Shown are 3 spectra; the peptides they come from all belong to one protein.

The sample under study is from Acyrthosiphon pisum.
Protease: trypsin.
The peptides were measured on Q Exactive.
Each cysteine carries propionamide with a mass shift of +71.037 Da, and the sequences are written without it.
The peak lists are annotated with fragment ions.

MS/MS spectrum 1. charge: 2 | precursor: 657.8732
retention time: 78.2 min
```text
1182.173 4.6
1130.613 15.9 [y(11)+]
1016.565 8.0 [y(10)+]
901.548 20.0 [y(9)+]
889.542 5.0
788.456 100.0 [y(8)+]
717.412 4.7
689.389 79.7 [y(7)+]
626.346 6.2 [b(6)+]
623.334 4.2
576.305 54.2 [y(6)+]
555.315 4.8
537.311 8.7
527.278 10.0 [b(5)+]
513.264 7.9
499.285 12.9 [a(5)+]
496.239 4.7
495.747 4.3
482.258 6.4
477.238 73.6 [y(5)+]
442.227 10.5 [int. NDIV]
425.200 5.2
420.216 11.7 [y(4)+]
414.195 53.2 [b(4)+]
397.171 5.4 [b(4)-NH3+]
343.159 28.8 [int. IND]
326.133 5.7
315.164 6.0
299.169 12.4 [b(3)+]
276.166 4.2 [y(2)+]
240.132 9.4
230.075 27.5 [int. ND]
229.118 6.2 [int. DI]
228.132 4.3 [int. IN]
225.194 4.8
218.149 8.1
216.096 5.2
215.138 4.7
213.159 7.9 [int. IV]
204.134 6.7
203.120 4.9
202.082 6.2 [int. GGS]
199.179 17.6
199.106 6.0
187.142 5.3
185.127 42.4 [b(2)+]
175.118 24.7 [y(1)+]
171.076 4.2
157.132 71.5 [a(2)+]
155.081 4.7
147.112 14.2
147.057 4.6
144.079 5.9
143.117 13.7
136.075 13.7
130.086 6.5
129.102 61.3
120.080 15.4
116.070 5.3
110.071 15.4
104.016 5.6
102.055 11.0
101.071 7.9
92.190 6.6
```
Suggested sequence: AINDIVLVGGSTR (99%)

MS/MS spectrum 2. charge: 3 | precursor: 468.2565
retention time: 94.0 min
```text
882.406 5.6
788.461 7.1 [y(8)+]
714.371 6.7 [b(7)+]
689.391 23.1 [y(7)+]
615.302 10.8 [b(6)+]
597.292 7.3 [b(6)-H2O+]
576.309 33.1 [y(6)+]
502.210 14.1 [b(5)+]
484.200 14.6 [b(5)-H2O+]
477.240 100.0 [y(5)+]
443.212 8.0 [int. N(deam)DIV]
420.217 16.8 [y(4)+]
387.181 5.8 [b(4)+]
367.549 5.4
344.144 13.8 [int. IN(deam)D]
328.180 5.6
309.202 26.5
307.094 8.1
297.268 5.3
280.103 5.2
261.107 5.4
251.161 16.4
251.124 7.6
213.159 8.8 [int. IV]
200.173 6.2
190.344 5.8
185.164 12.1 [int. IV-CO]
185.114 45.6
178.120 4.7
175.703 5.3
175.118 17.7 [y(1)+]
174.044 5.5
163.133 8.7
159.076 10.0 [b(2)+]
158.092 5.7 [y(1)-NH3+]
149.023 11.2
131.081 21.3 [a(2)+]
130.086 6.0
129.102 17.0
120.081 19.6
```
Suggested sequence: SAIN(deam)DIVLVGGSTR (95%)

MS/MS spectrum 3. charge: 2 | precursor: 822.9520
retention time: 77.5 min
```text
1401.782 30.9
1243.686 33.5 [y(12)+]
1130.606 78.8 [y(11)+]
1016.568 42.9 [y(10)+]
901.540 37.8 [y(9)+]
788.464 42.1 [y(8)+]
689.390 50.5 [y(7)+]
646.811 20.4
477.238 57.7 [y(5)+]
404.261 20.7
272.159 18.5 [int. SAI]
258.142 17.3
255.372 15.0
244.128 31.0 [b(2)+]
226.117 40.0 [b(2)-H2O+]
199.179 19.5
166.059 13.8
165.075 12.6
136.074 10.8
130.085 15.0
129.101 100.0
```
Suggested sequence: DKSAINDIVLVGGSTR (99%)

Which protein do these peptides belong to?
Heat shock 70 kDa protein cognate 4 (A0A8R2A6W2).

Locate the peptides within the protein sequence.
DKSAINDIVLVGGSTR (328-343), SAINDIVLVGGSTR (330-343), AINDIVLVGGSTR (331-343).

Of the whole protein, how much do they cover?
Of the 654 residues in the protein, the peptides cover 16, or 2%.